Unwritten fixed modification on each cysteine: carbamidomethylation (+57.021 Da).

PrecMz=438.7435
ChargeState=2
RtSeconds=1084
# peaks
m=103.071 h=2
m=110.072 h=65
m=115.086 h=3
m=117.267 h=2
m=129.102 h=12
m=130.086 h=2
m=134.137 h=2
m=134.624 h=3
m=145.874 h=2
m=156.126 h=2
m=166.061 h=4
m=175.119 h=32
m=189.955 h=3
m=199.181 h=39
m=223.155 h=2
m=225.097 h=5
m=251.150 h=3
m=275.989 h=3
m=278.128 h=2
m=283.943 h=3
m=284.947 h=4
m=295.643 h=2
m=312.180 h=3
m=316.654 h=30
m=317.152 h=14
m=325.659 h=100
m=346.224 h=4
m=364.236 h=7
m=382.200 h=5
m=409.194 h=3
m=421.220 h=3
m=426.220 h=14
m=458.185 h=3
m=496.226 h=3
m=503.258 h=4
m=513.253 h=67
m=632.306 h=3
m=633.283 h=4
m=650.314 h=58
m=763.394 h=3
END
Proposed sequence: LIHSNHR - 99%
PTMs: none; Error: -0.2 ppm; Intensity explained: 86%; Backbone bonds with an ion: 6 of 6; From protein: Mitochondrial import inner membrane translocase subunit Tim10 B (TIMM10B, Q9Y5J6); Protein positions: 56-62; Protein's organism: Homo sapiens; Observed mass: 875.472 Da
Assignments:
- 110.072: immonium H
- 175.119: y1
- 199.181: a2
- 223.155: internal IH-CO
- 225.097: internal HS
- 251.150: internal IH
- 312.180: y2
- 316.654: y5-H2O++
- 325.659: y5++
- 346.224: b3-H2O
- 364.236: b3
- 382.200: y6++
- 409.194: y3-NH3
- 426.220: y3
- 496.226: y4-NH3
- 513.253: y4
- 632.306: y5-H2O
- 633.283: y5-NH3
- 650.314: y5
- 763.394: y6

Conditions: Species of origin: Homo sapiens. Recorded for this sample: run type: fraction series; material: kidney cortex biopsy, pooled; fraction: gel slice 23. Proteins were cut into peptides with trypsin. Acquisition was done on Q Exactive HF.